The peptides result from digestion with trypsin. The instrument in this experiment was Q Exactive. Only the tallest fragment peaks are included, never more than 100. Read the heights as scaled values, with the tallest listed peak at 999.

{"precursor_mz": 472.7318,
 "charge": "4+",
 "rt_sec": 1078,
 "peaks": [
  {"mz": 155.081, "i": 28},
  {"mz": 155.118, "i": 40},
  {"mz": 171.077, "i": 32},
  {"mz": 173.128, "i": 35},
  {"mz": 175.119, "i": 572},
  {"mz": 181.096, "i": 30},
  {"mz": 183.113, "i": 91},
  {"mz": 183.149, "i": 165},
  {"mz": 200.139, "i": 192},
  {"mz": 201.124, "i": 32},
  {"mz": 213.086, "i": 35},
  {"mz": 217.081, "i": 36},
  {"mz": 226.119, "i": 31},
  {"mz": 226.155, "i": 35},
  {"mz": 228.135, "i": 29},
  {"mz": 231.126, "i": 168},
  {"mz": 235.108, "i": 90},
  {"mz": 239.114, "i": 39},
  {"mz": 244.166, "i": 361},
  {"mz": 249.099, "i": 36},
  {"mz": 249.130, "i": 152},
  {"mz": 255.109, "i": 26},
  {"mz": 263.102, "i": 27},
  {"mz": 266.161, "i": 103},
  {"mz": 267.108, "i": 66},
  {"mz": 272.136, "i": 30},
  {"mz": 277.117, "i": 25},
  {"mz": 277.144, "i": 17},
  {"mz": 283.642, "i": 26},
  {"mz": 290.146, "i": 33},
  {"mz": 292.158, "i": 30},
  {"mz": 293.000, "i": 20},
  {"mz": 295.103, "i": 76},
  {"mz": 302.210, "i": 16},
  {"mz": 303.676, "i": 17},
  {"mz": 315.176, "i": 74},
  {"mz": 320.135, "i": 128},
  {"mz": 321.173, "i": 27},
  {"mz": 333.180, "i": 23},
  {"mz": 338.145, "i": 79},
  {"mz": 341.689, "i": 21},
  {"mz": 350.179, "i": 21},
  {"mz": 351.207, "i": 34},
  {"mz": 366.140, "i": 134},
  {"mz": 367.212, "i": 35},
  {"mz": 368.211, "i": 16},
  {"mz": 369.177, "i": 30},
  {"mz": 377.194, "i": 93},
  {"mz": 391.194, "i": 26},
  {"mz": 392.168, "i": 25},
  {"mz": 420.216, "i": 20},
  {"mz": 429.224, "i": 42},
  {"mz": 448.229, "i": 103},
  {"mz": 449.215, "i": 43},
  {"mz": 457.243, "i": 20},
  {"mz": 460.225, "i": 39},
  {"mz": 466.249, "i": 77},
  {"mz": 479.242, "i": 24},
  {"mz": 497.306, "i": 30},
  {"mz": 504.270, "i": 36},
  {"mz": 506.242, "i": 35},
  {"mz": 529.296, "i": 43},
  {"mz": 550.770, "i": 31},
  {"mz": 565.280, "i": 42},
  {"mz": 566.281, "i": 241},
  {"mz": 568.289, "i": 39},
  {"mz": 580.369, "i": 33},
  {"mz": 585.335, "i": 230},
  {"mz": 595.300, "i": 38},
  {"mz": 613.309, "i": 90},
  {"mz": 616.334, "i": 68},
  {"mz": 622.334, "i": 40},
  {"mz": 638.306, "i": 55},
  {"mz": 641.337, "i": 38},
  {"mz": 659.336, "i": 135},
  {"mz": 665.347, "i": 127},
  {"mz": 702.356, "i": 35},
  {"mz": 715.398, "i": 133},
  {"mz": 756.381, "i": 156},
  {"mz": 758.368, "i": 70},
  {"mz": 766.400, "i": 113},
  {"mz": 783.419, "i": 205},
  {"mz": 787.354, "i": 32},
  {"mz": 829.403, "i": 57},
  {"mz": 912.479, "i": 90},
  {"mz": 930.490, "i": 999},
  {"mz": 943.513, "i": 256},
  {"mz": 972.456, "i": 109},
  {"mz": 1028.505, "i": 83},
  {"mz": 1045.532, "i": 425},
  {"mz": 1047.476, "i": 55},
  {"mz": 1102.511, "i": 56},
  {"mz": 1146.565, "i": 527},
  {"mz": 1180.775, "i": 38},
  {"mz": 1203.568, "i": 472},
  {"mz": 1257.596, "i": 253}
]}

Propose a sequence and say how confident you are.
KHEAFETDFTVHRDR (confident)

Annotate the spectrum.
* 175.119 = y1
* 290.146 = y2
* 292.158 = y4²⁺
* 341.689 = y5²⁺
* 783.419 = y6
* 930.490 = y7
* 1146.565 = y9
* 638.306 = y10²⁺
* 266.161 = b2
* 613.309 = b5
* 272.136 = y2-H2O
* 429.224 = y3-NH3
* 566.281 = y4-NH3
* 283.642 = y4-NH3²⁺
* 665.347 = y5-NH3
* 333.180 = y5-NH3²⁺
* 766.400 = y6-NH3
* 912.479 = y7-H2O
* 1257.596 = y10-H2O
* 377.194 = b3-H2O
* 448.229 = b4-H2O
* 449.215 = b4-NH3
* 595.300 = b5-H2O
* 367.212 = a3
* 173.128 = internal TV-CO
* 183.113 = internal TV-H2O
* 201.124 = internal TV
* 217.081 = internal TD
* 235.108 = internal DF-CO
* 239.114 = internal HE-CO
* 249.099 = internal HE-H2O
* 263.102 = internal DF
* 267.108 = internal HE
* 277.117 = internal FE
* 320.135 = internal HEA-H2O
* 338.145 = internal HEA

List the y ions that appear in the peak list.
y1, y2, y4, y5, y6, y7, y9 and y10.

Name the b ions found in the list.
b2 and b5.